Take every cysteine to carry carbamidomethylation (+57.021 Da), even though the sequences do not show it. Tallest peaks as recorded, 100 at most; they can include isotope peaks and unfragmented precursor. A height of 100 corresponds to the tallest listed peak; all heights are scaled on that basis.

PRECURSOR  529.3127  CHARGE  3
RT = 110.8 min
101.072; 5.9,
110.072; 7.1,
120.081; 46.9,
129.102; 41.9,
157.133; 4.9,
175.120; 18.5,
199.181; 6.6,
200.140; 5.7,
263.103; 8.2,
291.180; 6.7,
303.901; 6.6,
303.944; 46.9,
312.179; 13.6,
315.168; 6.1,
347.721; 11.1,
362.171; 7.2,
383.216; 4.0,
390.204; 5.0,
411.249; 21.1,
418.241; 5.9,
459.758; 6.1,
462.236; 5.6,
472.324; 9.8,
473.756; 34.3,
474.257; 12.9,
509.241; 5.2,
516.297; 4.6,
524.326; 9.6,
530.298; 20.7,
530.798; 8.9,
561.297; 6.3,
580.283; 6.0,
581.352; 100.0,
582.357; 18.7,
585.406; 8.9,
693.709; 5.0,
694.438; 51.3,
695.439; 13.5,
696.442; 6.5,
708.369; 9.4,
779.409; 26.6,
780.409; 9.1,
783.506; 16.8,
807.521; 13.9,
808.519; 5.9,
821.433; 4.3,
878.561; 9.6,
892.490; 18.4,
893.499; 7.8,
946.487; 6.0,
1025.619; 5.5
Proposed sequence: AKDFVFALLGLVHR
Certainty: 99%
Modifications: none; Theoretical neutral mass: 1584.9140 Da; Precursor mass error: +1.4 ppm; Intensity explained: 64%; Cleavages seen: 12 of 13; From protein: Transmembrane protein 102 (Tmem102, Q3UPR7); Position in protein: 63-76; Taxon: Mus musculus; Order not shown by the fragments: A1-K2
Peak annotations:
- 110.072: imm(H)
- 120.081: imm(F)
- 175.120: y1
- 200.140: b2
- 263.103: internal DF
- 291.180: y5^2
- 312.179: y2
- 315.168: b3
- 347.721: y6^2
- 362.171: internal DFV
- 390.204: b7^2
- 411.249: y3
- 462.236: b4
- 509.241: internal DFVF
- 524.326: y4
- 561.297: b5
- 581.352: y5
- 582.357: y5 M+1
- 694.438: y6
- 695.439: y6 M+1
- 696.442: y6 M+2
- 708.369: b6
- 779.409: b7
- 780.409: b7 M+1
- 807.521: y7
- 808.519: y7 M+1
- 878.561: y8
- 892.490: b8
- 893.499: b8 M+1
- 1025.619: y9

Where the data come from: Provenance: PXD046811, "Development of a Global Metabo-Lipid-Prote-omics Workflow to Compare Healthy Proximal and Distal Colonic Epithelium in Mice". Taxonomy: Mus musculus. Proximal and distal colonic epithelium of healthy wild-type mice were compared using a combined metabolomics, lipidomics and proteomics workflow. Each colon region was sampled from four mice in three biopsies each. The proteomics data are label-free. The peptides come from proteins digested with trypsin. The peptide ions were fragmented by HCD; the mass spectrometer was Q Exactive HF-X.